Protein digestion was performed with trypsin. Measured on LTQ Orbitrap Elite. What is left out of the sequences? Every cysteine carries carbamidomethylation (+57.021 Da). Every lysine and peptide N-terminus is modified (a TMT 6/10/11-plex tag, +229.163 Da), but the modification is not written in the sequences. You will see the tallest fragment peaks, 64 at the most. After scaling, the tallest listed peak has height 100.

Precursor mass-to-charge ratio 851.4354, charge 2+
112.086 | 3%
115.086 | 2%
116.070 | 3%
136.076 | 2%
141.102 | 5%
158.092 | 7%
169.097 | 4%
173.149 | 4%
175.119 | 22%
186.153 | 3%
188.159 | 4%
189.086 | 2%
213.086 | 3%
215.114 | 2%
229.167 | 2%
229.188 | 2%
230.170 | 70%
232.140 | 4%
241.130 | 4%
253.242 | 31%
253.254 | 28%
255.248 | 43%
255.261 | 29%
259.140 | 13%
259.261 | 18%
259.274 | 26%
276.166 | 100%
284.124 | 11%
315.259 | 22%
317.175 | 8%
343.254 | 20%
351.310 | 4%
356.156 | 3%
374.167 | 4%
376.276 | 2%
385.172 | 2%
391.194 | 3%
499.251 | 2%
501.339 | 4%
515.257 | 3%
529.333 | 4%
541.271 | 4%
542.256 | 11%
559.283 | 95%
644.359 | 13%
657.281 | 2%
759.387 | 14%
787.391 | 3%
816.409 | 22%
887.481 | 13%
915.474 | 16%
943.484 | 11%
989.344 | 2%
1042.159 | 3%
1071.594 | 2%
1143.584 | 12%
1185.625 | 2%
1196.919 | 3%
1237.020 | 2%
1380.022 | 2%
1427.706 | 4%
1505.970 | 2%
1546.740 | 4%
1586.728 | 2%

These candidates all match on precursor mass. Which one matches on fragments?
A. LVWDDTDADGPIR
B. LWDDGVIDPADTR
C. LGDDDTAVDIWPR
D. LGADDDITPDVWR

LWDDGVIDPADTR, choice B. Matched ions (b and y): 2 for A, 13 for B, 2 for C and 3 for D.

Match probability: 0.99
Interpreted peaks: 112.086 = Imm-R-NH3 | 141.102 = internal PA-CO | 158.092 = y1-NH3 | 169.097 = internal PA | 175.119 = y1 | 213.086 = internal DP | 230.170 = intact tag | 259.140 = y2-NH3 | 276.166 = y2 | 284.124 = internal DPA | 315.259 = a1 | 343.254 = b1 | 374.167 = y3-NH3 | 385.172 = internal PADT | 391.194 = y3 | 501.339 = a2 | 529.333 = b2 | 541.271 = y5-H2O | 542.256 = y5-NH3 | 559.283 = y5 | 644.359 = b3 | 657.281 = y6-NH3 | 759.387 = b4 | 787.391 = y7 | 816.409 = b5 | 887.481 = a6 | 915.474 = b6 | 943.484 = y9 | 1143.584 = b8